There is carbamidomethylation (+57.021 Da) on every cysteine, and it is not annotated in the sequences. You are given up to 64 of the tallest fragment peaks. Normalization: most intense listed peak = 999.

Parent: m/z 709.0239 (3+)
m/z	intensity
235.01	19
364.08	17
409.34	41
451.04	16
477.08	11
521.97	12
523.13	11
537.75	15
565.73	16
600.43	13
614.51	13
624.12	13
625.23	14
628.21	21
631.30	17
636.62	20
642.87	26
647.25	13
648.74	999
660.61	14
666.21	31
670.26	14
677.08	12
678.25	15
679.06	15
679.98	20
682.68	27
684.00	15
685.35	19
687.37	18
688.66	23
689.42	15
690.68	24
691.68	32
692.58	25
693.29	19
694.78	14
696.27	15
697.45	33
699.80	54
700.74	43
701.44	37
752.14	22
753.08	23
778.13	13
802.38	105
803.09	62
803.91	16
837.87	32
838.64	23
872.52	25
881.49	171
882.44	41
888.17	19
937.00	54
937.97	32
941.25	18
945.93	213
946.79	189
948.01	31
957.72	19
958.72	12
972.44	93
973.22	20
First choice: AYESATTAAEAELPPTHPIR (probable)
Mods: none; Error: +0.5 ppm; Intensity explained: 22%; Bond coverage: 5 of 19; Observed mass: 2124.050 Da; Order not shown by the fragments: A1-Y2, A5-T7, A8-L13, P14-R20
Fragment annotation:
409.34	y7²⁺
701.44	y13²⁺
802.38	y15²⁺ or b16²⁺
837.87	y16²⁺
872.52	y17-H2O²⁺
881.49	y17²⁺
937.00	y18-H2O²⁺
945.93	y18²⁺

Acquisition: Proteins were digested with trypsin. The peptide ions were fragmented by CID. Expect fragment mass errors of up to 0.5 m/z.